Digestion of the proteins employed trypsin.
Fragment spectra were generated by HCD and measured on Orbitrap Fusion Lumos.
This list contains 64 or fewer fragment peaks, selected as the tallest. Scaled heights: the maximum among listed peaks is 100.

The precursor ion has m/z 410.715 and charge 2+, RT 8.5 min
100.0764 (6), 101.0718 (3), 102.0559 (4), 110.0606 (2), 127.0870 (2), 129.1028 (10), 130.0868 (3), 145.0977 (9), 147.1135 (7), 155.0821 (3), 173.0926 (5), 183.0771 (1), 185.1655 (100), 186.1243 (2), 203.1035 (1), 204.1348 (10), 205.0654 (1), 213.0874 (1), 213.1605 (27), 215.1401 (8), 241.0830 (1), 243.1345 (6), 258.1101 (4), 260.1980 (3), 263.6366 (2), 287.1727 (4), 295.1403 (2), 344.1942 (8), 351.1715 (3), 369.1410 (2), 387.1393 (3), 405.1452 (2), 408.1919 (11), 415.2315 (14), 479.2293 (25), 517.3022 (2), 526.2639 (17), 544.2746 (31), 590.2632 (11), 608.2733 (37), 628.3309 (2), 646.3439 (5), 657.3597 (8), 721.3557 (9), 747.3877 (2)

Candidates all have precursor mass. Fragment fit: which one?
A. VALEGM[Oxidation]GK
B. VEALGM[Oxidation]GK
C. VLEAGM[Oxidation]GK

(C)
Matched b and y ions stand at 5 for A, 5 for B and 8 for C.

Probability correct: 0.99
Ions assigned: 102.0559: E immonium | 129.1028: y1-H2O | 130.0868: y1-NH3 | 147.1135: y1 | 185.1655: a2 | 186.1243: y2-H2O | 204.1348: y2 | 205.0654: int(GM[Oxidation]) | 213.1605: b2 | 215.1401: int(LE-CO) | 243.1345: int(LE) | 258.1101: int(EAG) | 287.1727: y3-CH4SO | 344.1942: y4-CH4SO | 351.1715: y3 | 405.1452: int(EAGM[Oxidation]) | 408.1919: y4 | 415.2315: y5-CH4SO | 479.2293: y5 | 544.2746: y6-CH4SO | 590.2632: y6-H2O | 608.2733: y6 | 657.3597: y7-CH4SO | 721.3557: y7